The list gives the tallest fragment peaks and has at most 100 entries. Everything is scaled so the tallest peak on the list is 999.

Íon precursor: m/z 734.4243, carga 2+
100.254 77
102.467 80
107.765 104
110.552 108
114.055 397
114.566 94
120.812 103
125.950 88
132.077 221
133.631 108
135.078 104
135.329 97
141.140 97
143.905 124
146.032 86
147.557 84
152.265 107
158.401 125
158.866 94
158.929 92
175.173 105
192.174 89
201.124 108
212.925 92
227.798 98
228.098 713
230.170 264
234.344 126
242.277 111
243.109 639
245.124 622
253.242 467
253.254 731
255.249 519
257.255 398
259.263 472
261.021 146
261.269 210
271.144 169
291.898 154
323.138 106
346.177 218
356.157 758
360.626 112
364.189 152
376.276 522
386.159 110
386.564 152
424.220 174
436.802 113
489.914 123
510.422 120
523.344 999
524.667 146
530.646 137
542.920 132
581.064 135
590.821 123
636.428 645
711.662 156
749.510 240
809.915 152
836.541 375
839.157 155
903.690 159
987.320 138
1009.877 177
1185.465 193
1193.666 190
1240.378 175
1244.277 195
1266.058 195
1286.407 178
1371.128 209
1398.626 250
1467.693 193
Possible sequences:
  (ac)-ANQLYSLIFK(tmt) (almost certain)
Monoisotopic mass: 1466.8336 Da; Bond coverage: 8 of 9; Protein: WD repeat-containing protein 61 (MGAL_10B026587, A0A8B6GS64); Organism: Mytilus galloprovincialis; Neutral mass: 1466.834 Da
Matched peaks:
114.055 → b1
228.098 → b2
230.170 → cleaved tag
346.177 → int(LYS-H2O)
356.157 → b3
364.189 → int(LYS)
376.276 → y1
523.344 → y2
636.428 → y3
749.510 → y4
836.541 → y5

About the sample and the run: The sample analysed here came from Mytilus galloprovincialis. Sample details: material: oocytes; multiplexed conditions: seawater control, DMSO 1.5 M, ethylene glycol 1.5 M, each cryoprotectant with flash freezing or monitored slow freezing; fraction: 7. Protease used: trypsin. Instrument: LTQ Orbitrap Elite.